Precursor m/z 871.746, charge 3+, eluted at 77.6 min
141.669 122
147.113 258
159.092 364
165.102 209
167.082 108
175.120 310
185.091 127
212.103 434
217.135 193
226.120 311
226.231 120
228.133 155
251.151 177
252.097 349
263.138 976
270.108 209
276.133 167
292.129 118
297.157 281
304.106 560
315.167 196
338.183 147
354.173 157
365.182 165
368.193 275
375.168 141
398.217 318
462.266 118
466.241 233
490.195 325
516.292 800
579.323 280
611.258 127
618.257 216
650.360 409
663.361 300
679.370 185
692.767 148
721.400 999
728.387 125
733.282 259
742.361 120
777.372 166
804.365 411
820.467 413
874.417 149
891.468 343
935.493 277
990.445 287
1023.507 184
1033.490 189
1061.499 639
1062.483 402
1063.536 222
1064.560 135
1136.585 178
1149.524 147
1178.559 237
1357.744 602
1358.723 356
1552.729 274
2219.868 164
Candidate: LHFYDQWAPNYDQDVAALQYR
Posterior probability: 0.99
Modified residues: none; Calculated monoisotopic mass: 2612.2084 Da; Intensity explained: 34%; Backbone bonds with an ion: 14 of 20; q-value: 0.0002; Protein match: Methyltransferase like 27 (METTL27, F1N1B0); Species: Bos taurus; Neutral mass: 2612.216 Da; Stretches of unproven order: L1-H2, Y4-Q6, P9-D12
Ions assigned:
159.092: immonium W
175.120: y1
251.151: b2
338.183: y2
375.168: internal PNY
398.217: b3
466.241: y3
490.195: internal PNYD
579.323: y4
650.360: y5
721.400: y6
733.282: internal PNYDQD
804.365: b6
820.467: y7
935.493: y8
990.445: b7
1063.536: y9
1552.729: y13
Probable second peptide in the scan: INSAPQQIEVFPPFR, 2+, precursor 871.97. Ions: b2 228.133, b3 315.167, y4 516.292, y5 663.361, y7 891.468

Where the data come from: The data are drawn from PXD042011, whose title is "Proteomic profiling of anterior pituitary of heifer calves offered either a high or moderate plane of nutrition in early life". The sample was prepared from Bos taurus. Proteolysis: trypsin. MS2 spectra: HCD, acquired on Q Exactive HF.